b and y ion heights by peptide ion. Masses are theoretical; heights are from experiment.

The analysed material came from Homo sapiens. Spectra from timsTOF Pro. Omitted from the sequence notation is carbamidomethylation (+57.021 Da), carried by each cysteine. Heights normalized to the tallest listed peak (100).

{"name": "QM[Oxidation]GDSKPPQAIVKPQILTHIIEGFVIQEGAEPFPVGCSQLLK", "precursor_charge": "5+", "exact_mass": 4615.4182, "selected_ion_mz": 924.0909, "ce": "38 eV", "ions": {"751.887": [100, "y14++"], "623.337": [99, "y11++"], "501.340": [72, "y4"], "501.276": [63, "y9++"], "276.101": [58, "b2"], "1001.545": [58, "y9"], "867.964": [52, "b16++"], "880.438": [47, "y16++"], "924.506": [41, "b17++"], "1245.666": [41, "y11"], "585.285": [40, "b11++"], "1148.613": [40, "y10"], "687.858": [37, "y12++"], "574.810": [9, "y10++"], "805.424": [9, "y7"], "904.492": [9, "y8"], "748.402": [9, "y6"], "1169.562": [9, "b11"]}}

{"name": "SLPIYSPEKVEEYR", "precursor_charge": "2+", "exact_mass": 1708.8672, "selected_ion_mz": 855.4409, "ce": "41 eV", "ions": {"298.176": [100, "b3"], "1049.526": [94, "y8"], "1136.558": [76, "y9"], "1299.622": [55, "y10"], "661.356": [52, "b6"], "823.431": [51, "y6"], "574.324": [46, "b5"], "338.182": [43, "y2"], "467.225": [40, "y3"], "695.336": [40, "y5"], "596.267": [36, "y4"], "1412.706": [29, "y11"], "952.473": [28, "y7"], "411.260": [17, "b4"], "1114.614": [9, "b10"], "1509.758": [9, "y12"]}}

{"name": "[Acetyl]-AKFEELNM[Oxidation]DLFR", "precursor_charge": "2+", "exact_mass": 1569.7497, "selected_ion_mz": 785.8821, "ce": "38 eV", "ions": {"389.218": [100, "b3"], "647.304": [100, "b5"], "242.150": [97, "b2"], "811.377": [94, "y6"], "1329.614": [93, "y10"], "435.271": [90, "y3"], "550.298": [88, "y4"], "1053.503": [88, "y8"], "1182.546": [75, "y9"], "697.334": [71, "y5"], "760.388": [65, "b6"], "924.461": [62, "y7"], "518.261": [46, "b4"], "874.430": [45, "b7"], "1021.466": [36, "b8"]}}

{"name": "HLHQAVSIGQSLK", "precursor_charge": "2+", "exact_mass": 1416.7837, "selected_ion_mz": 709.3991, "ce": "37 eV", "ions": {"251.150": [100, "b2"], "516.268": [88, "b4"], "732.425": [79, "y7"], "532.309": [70, "y5"], "388.209": [68, "b3"], "475.287": [68, "y4"], "831.493": [58, "y8"], "347.229": [53, "y3"], "645.393": [50, "y6"], "686.373": [45, "b6"], "1030.589": [37, "y10"], "1167.648": [37, "y11"], "902.531": [33, "y9"], "587.305": [32, "b5"], "886.489": [13, "b8"]}}

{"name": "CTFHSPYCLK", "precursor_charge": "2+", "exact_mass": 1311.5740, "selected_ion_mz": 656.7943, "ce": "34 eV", "ions": {"420.228": [100, "y3"], "767.376": [85, "y6"], "680.344": [75, "y5"], "893.361": [72, "b7"], "633.245": [65, "b5"], "546.213": [51, "b4"], "904.435": [51, "y7"], "262.086": [50, "b2"], "1053.392": [44, "b8"], "260.197": [39, "y2"], "1152.551": [37, "y9"], "730.298": [36, "b6"], "583.291": [34, "y4"], "1051.503": [34, "y8"], "409.154": [30, "b3"], "1166.476": [30, "b9"]}}

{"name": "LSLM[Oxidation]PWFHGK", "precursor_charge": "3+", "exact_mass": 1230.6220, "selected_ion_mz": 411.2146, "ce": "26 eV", "ions": {"488.262": [100, "y4"], "341.193": [79, "y3"], "386.200": [69, "y6++"], "516.260": [56, "y8++"], "459.718": [54, "y7++"], "674.341": [43, "y5"], "918.429": [34, "y7"], "314.207": [22, "b3"], "771.394": [21, "y6"], "204.134": [18, "y2"]}}

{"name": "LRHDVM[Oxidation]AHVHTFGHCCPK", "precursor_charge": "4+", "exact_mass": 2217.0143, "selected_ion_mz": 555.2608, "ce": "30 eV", "ions": {"311.177": [100, "b5++"], "564.227": [87, "y4"], "906.392": [85, "y15++"], "261.643": [80, "b4++"], "522.278": [79, "b4"], "404.196": [74, "y3"], "244.166": [72, "y2"], "488.743": [59, "b8++"], "657.330": [57, "b11++"], "572.245": [56, "y9++"], "621.779": [54, "y10++"], "839.419": [49, "b7"], "621.347": [47, "b5"], "407.251": [46, "b3"], "379.657": [44, "y6++"], "606.806": [43, "b10++"], "725.827": [43, "y12++"], "1006.423": [42, "y8"], "503.715": [38, "y8++"], "905.376": [35, "y7"], "538.277": [34, "b9++"], "768.382": [22, "b6"], "1143.482": [22, "y9"], "758.307": [19, "y6"], "701.286": [10, "y5"], "976.478": [9, "b8"]}}